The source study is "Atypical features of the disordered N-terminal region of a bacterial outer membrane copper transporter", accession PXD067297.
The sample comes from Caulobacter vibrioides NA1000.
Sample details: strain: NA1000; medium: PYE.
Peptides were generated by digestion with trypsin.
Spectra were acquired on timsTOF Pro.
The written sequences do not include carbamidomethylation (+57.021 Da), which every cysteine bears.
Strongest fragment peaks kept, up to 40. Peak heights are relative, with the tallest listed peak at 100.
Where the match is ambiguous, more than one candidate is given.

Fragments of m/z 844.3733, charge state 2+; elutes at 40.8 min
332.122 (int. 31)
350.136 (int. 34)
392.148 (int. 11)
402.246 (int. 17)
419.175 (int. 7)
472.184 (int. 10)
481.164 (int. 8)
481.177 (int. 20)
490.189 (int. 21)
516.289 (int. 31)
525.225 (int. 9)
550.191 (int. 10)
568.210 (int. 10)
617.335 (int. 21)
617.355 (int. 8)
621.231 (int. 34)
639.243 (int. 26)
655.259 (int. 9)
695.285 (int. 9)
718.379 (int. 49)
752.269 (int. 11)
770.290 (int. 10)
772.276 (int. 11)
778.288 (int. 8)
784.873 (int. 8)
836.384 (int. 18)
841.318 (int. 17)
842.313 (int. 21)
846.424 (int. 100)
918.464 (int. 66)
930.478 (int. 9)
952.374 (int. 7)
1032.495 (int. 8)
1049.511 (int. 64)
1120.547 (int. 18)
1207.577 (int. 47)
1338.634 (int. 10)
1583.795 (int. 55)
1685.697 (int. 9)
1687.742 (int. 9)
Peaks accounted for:
y3 +INR 402.246
y4 +N 516.289
y5 +T 617.335
y6 +T 718.379
y8 +AE 918.464
y9 +M 1049.511
y10 +A 1120.547
y11 +S 1207.577
y12 +M 1338.634
b3 +DSF 350.136
b4 +M 481.177
b5 +S 568.210
b6 +A 639.243
b7 +M 770.290
b8 +A 841.318
y9-NH3 1032.495
b3-H2O 332.122
b5-H2O 550.191
b6-H2O 621.231
b7-H2O 752.269
precursor 1687.742
Shortlist:
1. DSFMSAMAETTNINR (0.99)
Calculated monoisotopic mass: 1686.7342 Da
Matched intensity: 62%
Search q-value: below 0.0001
Organism: Caulobacter vibrioides